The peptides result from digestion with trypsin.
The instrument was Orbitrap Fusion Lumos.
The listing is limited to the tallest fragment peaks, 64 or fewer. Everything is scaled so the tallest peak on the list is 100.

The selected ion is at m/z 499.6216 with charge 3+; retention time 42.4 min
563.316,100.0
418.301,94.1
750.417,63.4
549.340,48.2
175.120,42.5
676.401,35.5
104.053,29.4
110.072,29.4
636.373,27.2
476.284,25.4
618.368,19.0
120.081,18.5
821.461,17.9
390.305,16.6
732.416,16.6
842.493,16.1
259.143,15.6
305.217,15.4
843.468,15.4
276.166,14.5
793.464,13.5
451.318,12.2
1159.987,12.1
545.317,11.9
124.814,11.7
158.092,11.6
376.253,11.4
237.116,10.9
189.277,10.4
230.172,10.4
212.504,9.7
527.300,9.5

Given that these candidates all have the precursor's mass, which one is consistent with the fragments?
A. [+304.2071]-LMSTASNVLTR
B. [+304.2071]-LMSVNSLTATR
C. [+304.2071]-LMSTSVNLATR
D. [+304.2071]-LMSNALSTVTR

Pick D, [+304.2071]-LMSNALSTVTR. Ion matches (b and y): 5 for A, 5 for B, 5 for C and 10 for D.

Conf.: confident
Labelled peaks:
- y1, 175.120
- y2, 276.166
- y4, 476.284
- y5, 563.316
- y6, 676.401
- b1, 418.301
- b2, 549.340
- b3, 636.373
- b4, 750.417
- b5, 821.461
- y1-NH3, 158.092
- y2-NH3, 259.143
- y8-H2O, 843.468
- b3-H2O, 618.368
- a1, 390.305
- a5, 793.464
- Imm-M, 104.053
- whole tag, 305.217